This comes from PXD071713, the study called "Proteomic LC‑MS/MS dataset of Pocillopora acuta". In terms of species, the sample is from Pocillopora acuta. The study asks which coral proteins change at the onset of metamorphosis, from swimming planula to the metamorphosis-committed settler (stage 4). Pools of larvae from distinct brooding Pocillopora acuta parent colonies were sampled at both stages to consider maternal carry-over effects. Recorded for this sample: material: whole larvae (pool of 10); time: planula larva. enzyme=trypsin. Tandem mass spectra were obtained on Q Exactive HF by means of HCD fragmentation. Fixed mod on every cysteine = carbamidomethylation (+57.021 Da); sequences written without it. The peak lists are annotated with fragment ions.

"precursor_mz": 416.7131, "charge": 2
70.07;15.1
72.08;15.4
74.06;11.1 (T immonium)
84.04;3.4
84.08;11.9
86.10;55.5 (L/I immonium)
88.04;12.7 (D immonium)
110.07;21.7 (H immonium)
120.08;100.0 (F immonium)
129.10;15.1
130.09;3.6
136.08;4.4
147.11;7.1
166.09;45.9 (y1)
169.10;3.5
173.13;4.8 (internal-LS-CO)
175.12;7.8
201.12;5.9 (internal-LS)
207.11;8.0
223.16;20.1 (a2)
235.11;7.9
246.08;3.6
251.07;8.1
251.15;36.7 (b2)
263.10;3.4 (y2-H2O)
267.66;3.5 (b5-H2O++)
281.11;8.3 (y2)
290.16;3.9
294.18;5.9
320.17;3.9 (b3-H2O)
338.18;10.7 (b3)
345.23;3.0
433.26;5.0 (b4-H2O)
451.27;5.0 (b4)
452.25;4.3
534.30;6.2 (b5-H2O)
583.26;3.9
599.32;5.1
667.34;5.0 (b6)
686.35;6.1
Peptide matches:
- HLSLTDF	0.98
Modified residues: none; Formula: C38H57N9O12; Theoretical neutral mass: 831.4127 Da; Bonds covered: 5 of 6; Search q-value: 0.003; Order not shown by the fragments: H1-L2